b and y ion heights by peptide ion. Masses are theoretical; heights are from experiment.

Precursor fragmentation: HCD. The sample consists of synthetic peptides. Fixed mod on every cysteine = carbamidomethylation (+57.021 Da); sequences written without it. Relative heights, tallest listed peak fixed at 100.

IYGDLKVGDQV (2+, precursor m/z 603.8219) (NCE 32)
118.086  5 <y1>
246.145  4 <y2>
277.155  30 <b2>
334.176  5 <b3>
361.172  1 <y3>
418.193  2 <y4>
449.203  15 <b4>
517.262  15 <y5>
547.280  2 <y10^2>
562.287  2 <b5>
645.357  26 <y6>
690.382  1 <b6>
758.441  41 <y7>
789.451  4 <b7>
846.472  1 <b8>
873.468  11 <y8>
930.489  100 <y9>
961.499  5 <b9>
1089.557  2 <b10>
1093.552  38 <y10>

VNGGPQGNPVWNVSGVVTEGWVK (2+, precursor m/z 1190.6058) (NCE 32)
147.113  11 <y1>
246.181  11 <y2>
425.214  6 <b5>
432.261  9 <y3>
489.282  47 <y4>
553.273  9 <b6>
610.294  9 <b7>
618.325  19 <y5>
719.372  52 <y6>
724.337  30 <b8>
818.441  45 <y7>
821.390  8 <b9>
828.941  8 <y15^2>
917.509  8 <y8>
920.458  8 <b10>
974.531  28 <y9>
1027.029  22 <y19^2>
1055.539  7 <y20^2>
1061.563  80 <y10>
1106.538  6 <b11>
1160.631  30 <y11>
1274.674  62 <y12>
1319.649  5 <b13>
1460.753  62 <y13>
1559.822  8 <y14>
1656.874  100 <y15>
1770.917  9 <y16>
1827.939  15 <y17>

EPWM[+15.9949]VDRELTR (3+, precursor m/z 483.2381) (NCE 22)
175.119  4 <y1>
227.103  3 <b2>
276.167  8 <y2>
337.701  18 <y5^2>
389.251  7 <y3>
395.214  65 <y6^2>
444.749  96 <y7^2>
518.266  85 <y8^2>
611.306  100 <y9^2>
659.832  2 <y10^2>

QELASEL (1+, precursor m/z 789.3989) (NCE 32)
258.108  100 <b2>
348.177  11 <y3>
371.193  86 <b3>
442.230  23 <b4>
529.262  11 <b5>
532.298  8 <y5>
658.304  9 <b6>

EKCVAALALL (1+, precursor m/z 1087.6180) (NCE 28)
258.145  7 <b2>
418.175  7 <b3>
517.244  12 <b4>
588.281  20 <b5>
659.318  31 <b6>
772.402  66 <b7>
843.439  100 <b8>
956.523  96 <b9>

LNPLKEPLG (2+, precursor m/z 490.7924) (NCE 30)
189.123  4 <y2>
228.134  44 <b2>
286.176  9 <y3>
325.187  2 <b3>
377.229  100 <y7^2>
396.734  2 <b7^2>
415.219  3 <y4>
434.250  5 <y8^2>
543.314  14 <y5>
656.398  8 <y6>
695.409  2 <b6>
753.451  69 <y7>
792.461  1 <b7>

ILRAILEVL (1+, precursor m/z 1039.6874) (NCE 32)
227.175  8 <b2>
383.277  23 <b3>
454.314  9 <b4>
567.398  10 <b5>
680.482  11 <b6>
809.524  73 <b7>
813.519  9 <y7>
908.593  32 <b8>
926.603  100 <y8>

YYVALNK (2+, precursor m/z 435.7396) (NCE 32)
147.113  25 <y1>
261.156  88 <y2>
327.134  34 <b2>
374.240  43 <y3>
426.202  4 <b3>
445.277  64 <y4>
544.345  100 <y5>
707.409  34 <y6>

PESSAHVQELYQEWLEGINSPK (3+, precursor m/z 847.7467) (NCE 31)
147.113  18 <y1>
227.103  31 <b2>
244.166  40 <y2>
305.135  7 <b6^2>
314.135  7 <b3>
331.198  26 <y3>
354.669  6 <b7^2>
418.698  23 <b8^2>
445.241  33 <y4>
472.204  7 <b5>
483.220  100 <b9^2>
539.762  49 <b10^2>
558.325  10 <y5>
609.263  35 <b6>
615.346  75 <y6>
621.293  15 <b11^2>
685.323  17 <b12^2>
708.331  43 <b7>
744.389  87 <y7>
749.844  21 <b13^2>
836.390  18 <b8>
842.884  4 <b14^2>
857.473  77 <y8>
899.426  5 <b15^2>
965.432  63 <b9>
1043.552  58 <y9>
1078.516  53 <b10>
1172.595  46 <y10>
1222.590  7 <y21^2>
1241.580  37 <b11>
1300.653  18 <y11>
1369.638  11 <b12>
1463.717  11 <y12>
1498.681  16 <b13>

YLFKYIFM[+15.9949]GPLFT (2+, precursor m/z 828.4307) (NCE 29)
267.134  83 <y2>
277.155  100 <b2>
424.223  22 <b3>
477.271  31 <y4>
534.292  64 <y5>
552.318  30 <b4>
590.299  22 <b9^2>
715.381  59 <b5>
828.465  79 <b6>
975.534  34 <b7>
1122.569  25 <b8>
1179.591  75 <b9>
1389.728  26 <b11>

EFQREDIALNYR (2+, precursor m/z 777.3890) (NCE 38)
175.119  62 <y1>
277.118  3 <b2>
338.182  24 <y2>
405.177  3 <b3>
452.225  24 <y3>
561.278  15 <b4>
565.309  21 <y4>
575.304  12 <y9^2>
636.346  47 <y5>
639.333  6 <y10^2>
690.321  3 <b5>
712.868  38 <y11^2>
749.430  94 <y6>
805.348  100 <b6>
864.457  41 <y7>
918.432  24 <b7>
989.469  56 <b8>
993.500  50 <y8>
1102.553  21 <b9>
1216.596  24 <b10>
1379.659  3 <b11>

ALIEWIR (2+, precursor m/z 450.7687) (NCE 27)
175.119  6 <y1>
185.128  32 <b2>
288.203  4 <y2>
298.213  4 <b3>
358.708  9 <y5^2>
415.250  1 <y6^2>
427.255  1 <b4>
474.282  38 <y3>
603.325  73 <y4>
716.409  100 <y5>
829.493  3 <y6>